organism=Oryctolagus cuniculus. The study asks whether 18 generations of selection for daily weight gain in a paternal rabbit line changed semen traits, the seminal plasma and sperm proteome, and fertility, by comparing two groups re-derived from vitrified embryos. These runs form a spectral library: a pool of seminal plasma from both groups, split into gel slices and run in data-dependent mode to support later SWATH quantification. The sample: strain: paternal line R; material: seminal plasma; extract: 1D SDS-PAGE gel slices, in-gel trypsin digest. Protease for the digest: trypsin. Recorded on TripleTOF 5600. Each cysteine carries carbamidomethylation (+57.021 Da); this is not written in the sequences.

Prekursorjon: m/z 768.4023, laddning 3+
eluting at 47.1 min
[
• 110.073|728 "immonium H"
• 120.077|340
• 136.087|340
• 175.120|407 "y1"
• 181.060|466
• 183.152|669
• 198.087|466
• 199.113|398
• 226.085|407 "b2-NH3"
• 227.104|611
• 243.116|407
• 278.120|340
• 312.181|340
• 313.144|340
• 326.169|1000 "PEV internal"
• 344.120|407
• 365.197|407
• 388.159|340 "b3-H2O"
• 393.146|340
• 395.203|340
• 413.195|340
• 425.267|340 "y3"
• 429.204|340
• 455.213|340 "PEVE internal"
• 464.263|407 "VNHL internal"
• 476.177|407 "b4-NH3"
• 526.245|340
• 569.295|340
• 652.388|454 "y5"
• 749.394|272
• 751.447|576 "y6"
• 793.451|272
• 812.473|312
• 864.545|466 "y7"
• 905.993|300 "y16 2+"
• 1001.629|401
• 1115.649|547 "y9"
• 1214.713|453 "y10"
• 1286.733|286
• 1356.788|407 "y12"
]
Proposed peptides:
1. QNYSPEVEAAVNHLVNLHLR (confidence 90%)
Mods: none | Chemical formula: C101H159N31O31 | Calculated monoisotopic mass: 2302.1818 Da | Precursor mass error: +1.4 ppm | Share of listed intensity explained: 45% | Backbone bonds with an ion: 9 of 19 | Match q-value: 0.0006